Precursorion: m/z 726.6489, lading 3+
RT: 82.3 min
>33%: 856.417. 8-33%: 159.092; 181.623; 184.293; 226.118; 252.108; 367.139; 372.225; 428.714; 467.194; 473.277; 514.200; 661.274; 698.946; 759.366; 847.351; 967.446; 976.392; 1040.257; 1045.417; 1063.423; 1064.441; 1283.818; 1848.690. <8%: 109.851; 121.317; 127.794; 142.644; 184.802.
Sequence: NHDFFWESMQPGGGDTPQK
Confidence: 0.99
Modifications: none
Chemical formula: C96H132N26O31S
Monoisotopic mass: 2176.9273 Da
Backbone bonds with an ion: 11 of 18
Neutral mass: 2176.925 Da
Specificity: one end was not made by the enzyme
Peaks accounted for: 159.092 W immonium, 226.118 int(QP), 252.108 b2, 367.139 b3, 372.225 y3, 428.714 y9^2, 473.277 y4, 514.200 b4, 661.274 b5, 759.366 y8, 847.351 b6, 856.417 y9, 967.446 y10-NH3, 976.392 b7, 1045.417 b8-H2O, 1063.423 b8

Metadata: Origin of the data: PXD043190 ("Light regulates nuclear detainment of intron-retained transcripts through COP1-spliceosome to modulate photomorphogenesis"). The sample was taken from Arabidopsis thaliana. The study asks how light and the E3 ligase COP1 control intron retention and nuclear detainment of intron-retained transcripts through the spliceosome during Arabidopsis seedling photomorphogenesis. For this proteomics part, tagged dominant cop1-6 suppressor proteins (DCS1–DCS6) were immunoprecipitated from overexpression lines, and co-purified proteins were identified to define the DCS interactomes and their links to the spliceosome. Immunoprecipitation of tagged DCS proteins, on-bead Lys-C/trypsin digestion, StageTip cleanup; Easy-nLC 1200 with a 35 cm C18 column, 75 min gradient; Orbitrap Eclipse DDA with HCD fragmentation and ion-trap MS2. Conditions of this sample: genotype: DCS2 overexpression (YFP tag); treatment: immunoprecipitation bait DCS2 (YFP tag). Protein digestion was performed with trypsin. The peptide ions were fragmented by HCD.